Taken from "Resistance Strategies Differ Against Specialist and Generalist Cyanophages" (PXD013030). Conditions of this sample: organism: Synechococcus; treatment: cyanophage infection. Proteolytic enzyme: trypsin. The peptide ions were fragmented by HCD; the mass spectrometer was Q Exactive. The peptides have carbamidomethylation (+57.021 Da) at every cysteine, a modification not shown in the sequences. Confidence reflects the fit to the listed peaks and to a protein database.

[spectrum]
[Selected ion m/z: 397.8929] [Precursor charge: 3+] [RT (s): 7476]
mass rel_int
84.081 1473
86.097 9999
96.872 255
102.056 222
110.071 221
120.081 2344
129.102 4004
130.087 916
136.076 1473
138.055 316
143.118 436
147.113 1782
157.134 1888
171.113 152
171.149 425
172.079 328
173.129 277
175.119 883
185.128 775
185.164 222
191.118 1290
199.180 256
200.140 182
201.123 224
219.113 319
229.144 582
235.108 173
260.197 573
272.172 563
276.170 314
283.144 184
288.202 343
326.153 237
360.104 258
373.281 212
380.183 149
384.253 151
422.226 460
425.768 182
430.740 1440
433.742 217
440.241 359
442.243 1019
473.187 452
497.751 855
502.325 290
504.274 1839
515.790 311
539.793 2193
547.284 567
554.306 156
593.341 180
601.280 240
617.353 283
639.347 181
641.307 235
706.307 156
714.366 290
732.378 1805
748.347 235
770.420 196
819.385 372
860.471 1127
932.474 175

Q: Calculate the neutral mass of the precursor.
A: The expression (m/z − 1.00728) × 3 evaluates to 1190.657 Da.

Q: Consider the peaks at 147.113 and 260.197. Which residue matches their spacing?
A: Between the peaks lies a gap of 113.084, matching leucine or isoleucine (L/I), for which the residue mass is 113.084.

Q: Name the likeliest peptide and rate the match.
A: LAFKDN(deam)ELIK
ID confidence: confident, 99%

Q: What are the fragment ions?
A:
imm(L/I) 86.097
y1-18 129.102
imm(F) 120.081
y9^2 539.793
a2 157.134
y8^2 504.274
y6 732.378
y1 147.113
imm(K-17) 84.081
y7^2 430.740
int(AF-28) 191.118
y7 860.471
y1-17 130.087
b2 185.128
y2 260.197
y7-17^2 422.226
int(DN(deam)EL) 473.187
b7 819.385
int(AF) 219.113
int(FK) 276.170
y6-18 714.366
y4 502.325
y5 617.353
int(DN(deam)E) 360.104
imm(E) 102.056
y3 373.281
b8 932.474

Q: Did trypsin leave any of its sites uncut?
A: 1 (after K4).

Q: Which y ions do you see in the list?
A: y1, y2, y3, y4, y5, y6, y7, y8 and y9.

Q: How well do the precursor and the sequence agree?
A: m/z (calc) = 397.8922; error = +1.8 ppm.

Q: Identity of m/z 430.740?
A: The signal at m/z 430.740 is annotated y7^2: the last 7 residues (KDNELIK), charge 2+.